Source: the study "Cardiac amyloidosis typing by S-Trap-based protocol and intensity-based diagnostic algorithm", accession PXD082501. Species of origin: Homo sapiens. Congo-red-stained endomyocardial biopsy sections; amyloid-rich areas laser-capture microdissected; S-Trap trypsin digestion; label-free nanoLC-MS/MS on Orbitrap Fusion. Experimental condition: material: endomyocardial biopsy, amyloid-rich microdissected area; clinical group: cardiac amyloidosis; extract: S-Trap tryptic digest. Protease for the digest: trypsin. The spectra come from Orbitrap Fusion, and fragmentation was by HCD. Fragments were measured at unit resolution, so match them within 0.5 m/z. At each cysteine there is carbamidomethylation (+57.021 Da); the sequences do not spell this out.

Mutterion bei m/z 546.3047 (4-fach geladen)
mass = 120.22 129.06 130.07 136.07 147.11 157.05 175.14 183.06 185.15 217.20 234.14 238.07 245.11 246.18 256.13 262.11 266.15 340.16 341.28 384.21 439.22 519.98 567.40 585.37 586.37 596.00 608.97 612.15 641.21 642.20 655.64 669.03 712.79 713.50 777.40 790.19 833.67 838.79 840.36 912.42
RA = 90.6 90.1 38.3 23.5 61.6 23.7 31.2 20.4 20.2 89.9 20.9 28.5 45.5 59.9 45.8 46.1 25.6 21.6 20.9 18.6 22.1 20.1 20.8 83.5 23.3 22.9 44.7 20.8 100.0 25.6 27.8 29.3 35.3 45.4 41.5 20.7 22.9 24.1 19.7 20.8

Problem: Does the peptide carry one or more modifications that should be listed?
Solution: No.

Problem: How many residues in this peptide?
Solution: Number of residues: 20.

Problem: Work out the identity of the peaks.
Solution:
  641.21 y(18)+++
  120.22 imm F
  129.06 y(1)-H2O+
  585.37 y(5)+
  147.11 y(1)+
  246.18 y(2)+
  262.11 b(2)+
  245.11 b(2)-NH3+ or y(4)++
  713.50 y(6)+
  608.97 y(17)+++
  777.40 y(14)++
  712.79 y(13)++
  655.64 y(12)++
  586.37 y(5)+ iso1
  833.67 y(15)++
  234.14 a(2)+
  612.15 y(11)++
  912.42 y(17)++
  567.40 y(5)-H2O+ or y(10)-H2O++
  519.98 y(9)++

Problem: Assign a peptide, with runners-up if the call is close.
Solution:
1) FNPSALKDSALSTHKPIEVK - secure

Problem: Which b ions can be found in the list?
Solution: b2.

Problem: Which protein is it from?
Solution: Isoform 2 of LIM domain-binding protein 3 (LDB3, O75112-2), residues 122 to 141 (shared; other genes: 1).

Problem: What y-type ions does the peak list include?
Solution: y1, y2, y5, y6, y9, y11, y12, y13, y14, y15, y17 and y18.

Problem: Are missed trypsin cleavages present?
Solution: Missed after K7; count 1.